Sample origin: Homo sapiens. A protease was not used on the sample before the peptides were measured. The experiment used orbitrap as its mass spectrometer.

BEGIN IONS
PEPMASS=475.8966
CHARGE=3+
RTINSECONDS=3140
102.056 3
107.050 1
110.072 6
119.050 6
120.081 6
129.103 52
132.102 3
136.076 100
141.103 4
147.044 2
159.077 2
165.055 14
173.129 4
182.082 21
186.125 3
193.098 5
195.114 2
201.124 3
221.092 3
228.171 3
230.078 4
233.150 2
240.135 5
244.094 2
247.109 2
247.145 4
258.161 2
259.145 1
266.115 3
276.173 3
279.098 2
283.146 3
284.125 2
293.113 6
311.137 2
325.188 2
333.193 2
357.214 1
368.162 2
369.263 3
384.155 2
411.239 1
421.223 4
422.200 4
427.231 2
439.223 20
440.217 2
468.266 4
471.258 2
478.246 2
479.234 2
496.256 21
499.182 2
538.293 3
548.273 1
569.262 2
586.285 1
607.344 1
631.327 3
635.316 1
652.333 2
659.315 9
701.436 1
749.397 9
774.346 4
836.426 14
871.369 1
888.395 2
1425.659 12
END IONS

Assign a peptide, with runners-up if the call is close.
KFYGYDNVKEY (almost certain, 99%)

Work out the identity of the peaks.
immonium E (102.056), immonium F (120.081), immonium Y (136.076), y1 (182.082), internal YG-28 (193.098), internal YG (221.092), internal VK (228.171), internal DN (230.078), b2-18 (258.161), b2-17 (259.145), b2 (276.173), internal YD (279.098), y2-18 (293.113), internal VKE (357.214), internal FYG (368.162), internal YGY (384.155), a3 (411.239), b3-18 (421.223), y3 (439.223), a4 (468.266), internal NVKE (471.258), b4-18 (478.246), b4-17 (479.234), b4 (496.256), internal YGYD (499.182), y4 (538.293), a5 (631.327), y5-17 (635.316), y5 (652.333), b5 (659.315), b6 (774.346), b7-17 (871.369), b7 (888.395)

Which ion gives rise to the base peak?
m/z 136.076 is labelled immonium Y, which refers to the immonium ion of tyrosine.

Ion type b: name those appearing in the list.
b2, b4, b5, b6 and b7.

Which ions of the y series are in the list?
y1, y3, y4 and y5.